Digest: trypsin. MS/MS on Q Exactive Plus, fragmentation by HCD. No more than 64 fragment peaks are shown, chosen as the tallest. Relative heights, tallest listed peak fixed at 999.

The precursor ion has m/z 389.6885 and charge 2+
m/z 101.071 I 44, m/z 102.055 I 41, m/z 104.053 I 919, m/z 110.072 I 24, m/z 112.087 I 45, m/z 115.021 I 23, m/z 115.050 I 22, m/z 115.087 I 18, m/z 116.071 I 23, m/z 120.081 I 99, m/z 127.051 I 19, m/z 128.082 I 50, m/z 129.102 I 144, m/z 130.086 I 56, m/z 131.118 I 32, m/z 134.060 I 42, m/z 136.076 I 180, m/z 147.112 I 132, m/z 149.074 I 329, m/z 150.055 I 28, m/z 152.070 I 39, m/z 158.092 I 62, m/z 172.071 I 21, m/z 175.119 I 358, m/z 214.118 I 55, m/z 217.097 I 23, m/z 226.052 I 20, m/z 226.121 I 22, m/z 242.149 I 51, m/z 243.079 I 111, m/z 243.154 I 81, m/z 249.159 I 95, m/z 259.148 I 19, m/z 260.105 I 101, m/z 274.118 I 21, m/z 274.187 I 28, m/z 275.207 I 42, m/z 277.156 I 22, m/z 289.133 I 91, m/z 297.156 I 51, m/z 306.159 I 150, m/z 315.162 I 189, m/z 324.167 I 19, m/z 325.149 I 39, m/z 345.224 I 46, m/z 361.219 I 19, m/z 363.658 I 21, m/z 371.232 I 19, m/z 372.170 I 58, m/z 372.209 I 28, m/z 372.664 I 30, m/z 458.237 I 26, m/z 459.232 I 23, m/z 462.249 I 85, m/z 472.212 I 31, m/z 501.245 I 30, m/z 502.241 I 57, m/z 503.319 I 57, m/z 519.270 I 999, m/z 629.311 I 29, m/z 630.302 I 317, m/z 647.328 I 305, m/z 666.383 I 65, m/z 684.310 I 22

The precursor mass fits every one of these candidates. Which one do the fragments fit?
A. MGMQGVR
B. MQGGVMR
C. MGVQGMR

It is B, MQGGVMR. Per candidate, the matched b and y ions number 4 for A, 7 for B and 4 for C.

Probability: 98%
Marked peaks: [(519.270, "y5"), (104.053, "imm. M"), (175.119, "y1"), (630.302, "y6-NH3"), (647.328, "y6"), (306.159, "y2"), (243.079, "b2-NH3"), (260.105, "b2"), (289.133, "a3"), (462.249, "y4"), (158.092, "y1-NH3"), (502.241, "y5-NH3"), (214.118, "internal-GGV"), (112.087, "imm. R-NH3"), (101.071, "imm. Q"), (115.050, "internal-GG"), (324.167, "y6 2+")]